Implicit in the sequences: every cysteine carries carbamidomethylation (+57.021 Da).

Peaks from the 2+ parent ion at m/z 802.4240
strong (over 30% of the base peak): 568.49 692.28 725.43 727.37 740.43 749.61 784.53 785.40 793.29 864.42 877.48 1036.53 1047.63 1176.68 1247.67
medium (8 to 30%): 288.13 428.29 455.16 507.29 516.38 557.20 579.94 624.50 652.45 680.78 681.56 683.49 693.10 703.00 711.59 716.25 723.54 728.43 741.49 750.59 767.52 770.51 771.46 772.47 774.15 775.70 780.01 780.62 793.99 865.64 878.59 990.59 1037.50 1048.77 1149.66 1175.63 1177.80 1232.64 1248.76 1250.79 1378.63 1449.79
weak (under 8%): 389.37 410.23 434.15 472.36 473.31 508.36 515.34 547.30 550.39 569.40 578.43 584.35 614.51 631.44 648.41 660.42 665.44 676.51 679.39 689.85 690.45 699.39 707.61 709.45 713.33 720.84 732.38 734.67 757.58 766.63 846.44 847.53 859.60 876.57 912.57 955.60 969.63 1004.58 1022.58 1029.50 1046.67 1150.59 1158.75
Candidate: GYK[Label:13C(6)15N(2)]AEGLHGDITQAK[Label:13C(6)15N(2)] (confidence 0.99)
Molecular formula: C57[13C]12H110N16[15N]4O23
Precursor error: -0.1 ppm
Matched intensity: 60%
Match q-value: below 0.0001
From protein: DEAD-box ATP-dependent RNA helicase CshA (cshA, Q99SH6)
Organism: Staphylococcus aureus
Measured neutral mass: 1602.833 Da
Annotated peaks:
455.16	y4
568.49	y5
683.49	y6
740.43	y7
877.48	y8
990.59	y9
1047.63	y10
1176.68	y11
1247.67	y12
624.50	y12++
692.28	y13++
774.15	y14++
428.29	b4
557.20	b5
727.37	b7
864.42	b8
1036.53	b10
1149.66	b11
1250.79	b12
1378.63	b13
1449.79	b14
725.43	b14++
550.39	y5-H2O
665.44	y6-H2O
859.60	y8-H2O
1029.50	y10-H2O
1158.75	y11-H2O
579.94	y11-H2O++
410.23	b4-H2O
709.45	b7-H2O
846.44	b8-H2O
847.53	b8-NH3
1232.64	b12-H2O
699.39	a7
793.29	precursor-H2O++
569.40	y5 M+1
728.43	b7 M+1
741.49	y7 M+1
878.59	y8 M+1
1037.50	b10 M+1
1048.77	y10 M+1
1150.59	b11 M+1
1177.80	y11 M+1
1248.76	y12 M+1

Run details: Sample origin: Staphylococcus aureus subsp. aureus str. Newman. Proteins were cut into peptides with trypsin. Frag. method: CID. Fragments were measured at unit resolution, so match them within 0.5 m/z.